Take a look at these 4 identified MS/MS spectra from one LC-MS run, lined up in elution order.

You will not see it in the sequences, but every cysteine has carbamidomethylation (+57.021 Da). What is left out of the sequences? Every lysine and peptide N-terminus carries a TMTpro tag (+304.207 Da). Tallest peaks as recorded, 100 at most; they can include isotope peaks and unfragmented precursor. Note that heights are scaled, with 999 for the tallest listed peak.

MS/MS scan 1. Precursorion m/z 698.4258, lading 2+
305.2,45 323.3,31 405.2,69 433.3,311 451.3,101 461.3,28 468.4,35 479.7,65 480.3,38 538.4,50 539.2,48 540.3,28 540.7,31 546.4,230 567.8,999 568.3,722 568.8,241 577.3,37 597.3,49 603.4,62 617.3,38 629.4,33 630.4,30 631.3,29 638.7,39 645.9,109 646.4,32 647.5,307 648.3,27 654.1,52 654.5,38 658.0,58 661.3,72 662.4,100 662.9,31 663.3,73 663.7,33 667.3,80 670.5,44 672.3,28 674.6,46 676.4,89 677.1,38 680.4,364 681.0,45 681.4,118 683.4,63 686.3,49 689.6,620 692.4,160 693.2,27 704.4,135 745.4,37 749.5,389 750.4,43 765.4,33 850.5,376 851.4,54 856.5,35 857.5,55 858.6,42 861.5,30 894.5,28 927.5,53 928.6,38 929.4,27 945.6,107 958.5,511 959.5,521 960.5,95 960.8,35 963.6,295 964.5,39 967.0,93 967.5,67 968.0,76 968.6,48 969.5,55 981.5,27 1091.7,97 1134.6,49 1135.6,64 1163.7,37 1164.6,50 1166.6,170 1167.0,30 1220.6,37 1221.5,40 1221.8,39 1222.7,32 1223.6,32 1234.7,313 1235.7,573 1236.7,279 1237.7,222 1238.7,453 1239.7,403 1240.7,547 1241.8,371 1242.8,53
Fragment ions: 405.2 a1, 433.3 b1, 451.3 y1, 538.4 y2, 546.4 b2, 629.4 b3-H2O, 647.5 b3, 648.3 b3 M+1, 676.4 a4, 689.6 precursor-H2O++, 692.4 y4, 704.4 b4, 749.5 y5, 750.4 y5 M+1, 850.5 y6, 851.4 y6 M+1, 927.5 b7-H2O, 945.6 b7, 963.6 y7, 964.5 y7 M+1
Match: QLTGPGSK [confident]

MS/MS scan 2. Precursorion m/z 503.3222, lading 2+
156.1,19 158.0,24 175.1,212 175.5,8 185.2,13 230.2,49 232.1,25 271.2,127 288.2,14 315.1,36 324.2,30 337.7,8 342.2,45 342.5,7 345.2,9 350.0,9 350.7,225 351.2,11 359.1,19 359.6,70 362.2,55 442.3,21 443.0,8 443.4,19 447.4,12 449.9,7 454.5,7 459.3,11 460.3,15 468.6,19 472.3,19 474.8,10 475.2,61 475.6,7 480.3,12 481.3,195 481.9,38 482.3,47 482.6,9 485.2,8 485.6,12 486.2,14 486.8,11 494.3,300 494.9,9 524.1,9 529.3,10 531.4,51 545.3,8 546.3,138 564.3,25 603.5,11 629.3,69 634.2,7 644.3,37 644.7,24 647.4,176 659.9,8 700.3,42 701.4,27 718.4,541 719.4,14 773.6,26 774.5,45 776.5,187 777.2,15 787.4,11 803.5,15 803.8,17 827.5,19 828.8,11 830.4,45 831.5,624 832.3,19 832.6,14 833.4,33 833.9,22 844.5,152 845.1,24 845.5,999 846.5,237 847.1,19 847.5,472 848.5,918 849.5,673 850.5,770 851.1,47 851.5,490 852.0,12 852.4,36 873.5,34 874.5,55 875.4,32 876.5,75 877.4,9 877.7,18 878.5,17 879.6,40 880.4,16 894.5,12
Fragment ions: 158.0 y1-NH3, 175.1 y1, 271.2 y2-NH3, 342.2 y3-NH3, 362.2 b1, 442.3 y4-H2O, 475.2 b2, 494.3 precursor-H2O++, 531.4 y5, 546.3 b3, 629.3 b4-H2O, 644.3 y6, 647.4 b4, 700.3 b5-H2O, 718.4 b5, 719.4 b5 M+1, 831.5 b6
Match: GLATALR [confident]

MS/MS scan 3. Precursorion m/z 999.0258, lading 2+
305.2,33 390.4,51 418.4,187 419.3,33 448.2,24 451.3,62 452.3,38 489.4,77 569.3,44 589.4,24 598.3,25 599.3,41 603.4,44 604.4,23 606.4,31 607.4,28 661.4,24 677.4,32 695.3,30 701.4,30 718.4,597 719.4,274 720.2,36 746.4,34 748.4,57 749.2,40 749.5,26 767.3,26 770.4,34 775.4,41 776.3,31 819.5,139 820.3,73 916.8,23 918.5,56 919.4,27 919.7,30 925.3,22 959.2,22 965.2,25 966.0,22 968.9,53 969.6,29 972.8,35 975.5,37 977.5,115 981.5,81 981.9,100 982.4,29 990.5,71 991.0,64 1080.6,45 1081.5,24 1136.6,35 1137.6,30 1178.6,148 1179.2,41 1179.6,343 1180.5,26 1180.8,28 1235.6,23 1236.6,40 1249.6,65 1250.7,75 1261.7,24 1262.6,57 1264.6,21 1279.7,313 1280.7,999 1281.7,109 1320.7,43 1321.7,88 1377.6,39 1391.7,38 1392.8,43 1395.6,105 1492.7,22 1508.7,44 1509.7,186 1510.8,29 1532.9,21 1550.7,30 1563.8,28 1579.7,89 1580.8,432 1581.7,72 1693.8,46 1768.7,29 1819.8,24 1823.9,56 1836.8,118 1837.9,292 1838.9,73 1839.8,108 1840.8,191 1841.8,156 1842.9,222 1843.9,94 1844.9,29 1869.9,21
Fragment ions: 390.4 a1, 418.4 b1, 419.3 b1 M+1, 448.2 y3, 489.4 b2, 589.4 y5-NH3, 603.4 b3, 604.4 b3 M+1, 606.4 y5, 677.4 y6, 701.4 b4-NH3, 718.4 b4, 719.4 b4 M+1, 748.4 y7, 819.5 b5, 820.3 b5 M+1, 918.5 y9, 919.4 y9 M+1, 1136.6 b8, 1137.6 b8 M+1, 1178.6 y11, 1249.6 b9, 1261.7 y12-H2O, 1262.6 y12-NH3, 1279.7 y12, 1320.7 b10, 1377.6 y13-NH3, 1508.7 y14, 1579.7 y15
Match: LANDTPYGLAASAWSR [confident]

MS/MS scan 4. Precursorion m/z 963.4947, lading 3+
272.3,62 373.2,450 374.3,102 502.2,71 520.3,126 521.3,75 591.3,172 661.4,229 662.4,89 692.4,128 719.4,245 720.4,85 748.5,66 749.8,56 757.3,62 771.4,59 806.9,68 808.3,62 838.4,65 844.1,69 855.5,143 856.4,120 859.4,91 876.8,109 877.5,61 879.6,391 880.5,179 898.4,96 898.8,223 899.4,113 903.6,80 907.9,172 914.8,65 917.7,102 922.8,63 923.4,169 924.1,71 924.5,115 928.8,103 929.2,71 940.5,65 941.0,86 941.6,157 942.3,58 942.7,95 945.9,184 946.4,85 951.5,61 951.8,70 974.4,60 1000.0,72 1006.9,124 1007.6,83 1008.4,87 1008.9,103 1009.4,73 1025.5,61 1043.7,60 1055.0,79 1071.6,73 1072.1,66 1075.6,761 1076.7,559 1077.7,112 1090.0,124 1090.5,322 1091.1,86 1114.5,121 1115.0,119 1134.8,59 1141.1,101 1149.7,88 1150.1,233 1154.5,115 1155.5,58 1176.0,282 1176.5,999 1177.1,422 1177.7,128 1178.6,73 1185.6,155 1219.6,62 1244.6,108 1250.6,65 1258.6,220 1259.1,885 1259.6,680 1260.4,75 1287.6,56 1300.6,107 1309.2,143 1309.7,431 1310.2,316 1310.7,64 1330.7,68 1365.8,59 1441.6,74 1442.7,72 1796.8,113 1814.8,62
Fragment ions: 272.3 y2, 373.2 y3, 374.3 y3 M+1, 502.2 y4-H2O, 520.3 y4, 591.3 y5, 692.4 y6, 719.4 b4, 720.4 b4 M+1, 838.4 y7-NH3, 855.5 y7, 879.6 b5, 880.5 b5 M+1, 898.4 y17-H2O++, 907.9 y17++, 923.4 b15++, 1008.4 b17-H2O++, 1025.5 y9-H2O, 1075.6 b7, 1076.7 b7 M+1, 1090.5 b18-H2O++, 1150.1 b19++, 1154.5 y10-H2O or b8-H2O, 1176.5 b20-H2O++, 1185.6 b20++, 1259.1 b21++, 1259.6 b9, 1260.4 b9 M+1, 1309.2 b22++, 1330.7 b10, 1796.8 y17-NH3
Match: TSLLCPVPSASDLAETSYTAFTPR [confident]

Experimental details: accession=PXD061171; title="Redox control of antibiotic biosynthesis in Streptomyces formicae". Derived from Streptomyces formicae. Sample details: material: whole-cell biomass; medium: SFM agar; time: 5 days growth. The enzyme used for digestion was trypsin. Fragmentation was carried out by CID, with Orbitrap Eclipse as the instrument. MS2 resolution: low (0.5 m/z tolerance).